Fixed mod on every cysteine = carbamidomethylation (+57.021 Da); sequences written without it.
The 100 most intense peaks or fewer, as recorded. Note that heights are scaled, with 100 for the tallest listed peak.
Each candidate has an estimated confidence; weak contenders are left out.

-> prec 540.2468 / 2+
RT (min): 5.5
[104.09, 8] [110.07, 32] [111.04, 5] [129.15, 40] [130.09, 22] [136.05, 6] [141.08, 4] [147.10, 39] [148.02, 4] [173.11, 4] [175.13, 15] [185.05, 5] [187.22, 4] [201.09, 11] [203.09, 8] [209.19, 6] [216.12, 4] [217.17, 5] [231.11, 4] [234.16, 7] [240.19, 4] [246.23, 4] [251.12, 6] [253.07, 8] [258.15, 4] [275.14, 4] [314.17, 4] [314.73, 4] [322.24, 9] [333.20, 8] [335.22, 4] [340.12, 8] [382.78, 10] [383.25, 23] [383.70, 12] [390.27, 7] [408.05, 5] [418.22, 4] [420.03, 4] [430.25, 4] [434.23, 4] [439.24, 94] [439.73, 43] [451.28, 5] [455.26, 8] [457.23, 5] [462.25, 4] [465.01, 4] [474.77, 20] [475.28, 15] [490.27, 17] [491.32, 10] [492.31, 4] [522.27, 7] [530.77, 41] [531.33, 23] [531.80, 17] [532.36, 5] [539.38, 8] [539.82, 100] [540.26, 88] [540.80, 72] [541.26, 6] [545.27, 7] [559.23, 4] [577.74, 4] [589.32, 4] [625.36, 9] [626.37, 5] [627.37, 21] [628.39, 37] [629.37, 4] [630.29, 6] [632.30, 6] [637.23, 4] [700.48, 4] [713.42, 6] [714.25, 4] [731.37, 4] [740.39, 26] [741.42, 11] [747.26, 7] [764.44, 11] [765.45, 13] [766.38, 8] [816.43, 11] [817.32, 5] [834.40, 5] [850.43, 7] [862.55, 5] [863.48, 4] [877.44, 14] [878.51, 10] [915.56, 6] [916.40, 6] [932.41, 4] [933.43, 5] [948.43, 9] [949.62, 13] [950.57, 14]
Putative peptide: MAHDYESVK
Match probability: 99%
Bond coverage: 8 of 8
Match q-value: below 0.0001
Source protein: Chromosome segregation ATPase-like protein (Nmar_1075, A9A4J3)
Taxon: Nitrosopumilus maritimus
Precursor neutral mass: 1078.479 Da
Residues the ladder does not order: none
Ion assignments: [(110.07, "Imm-H"), (129.15, "y1-H2O+"), (136.05, "Imm-Y"), (147.10, "y1+"), (175.13, "a2+"), (185.05, "b2-H2O+"), (203.09, "b2+"), (246.23, "y2+"), (322.24, "b3-H2O+"), (333.20, "y3+"), (340.12, "b3+"), (439.24, "y7++"), (455.26, "b4+"), (462.25, "y4+"), (474.77, "y8++"), (530.77, "precursor-H2O++"), (625.36, "y5+"), (740.39, "y6+"), (741.42, "y6+ iso1"), (747.26, "b6+"), (816.43, "b7-H2O+"), (817.32, "b7-H2O+ iso1"), (834.40, "b7+"), (877.44, "y7+"), (933.43, "b8+"), (948.43, "y8+")]

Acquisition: Species sampled: Nitrosopumilus maritimus SCM1. Enzyme: trypsin. MS instrument: Orbitrap Fusion. MS2 resolution: low (0.5 m/z tolerance).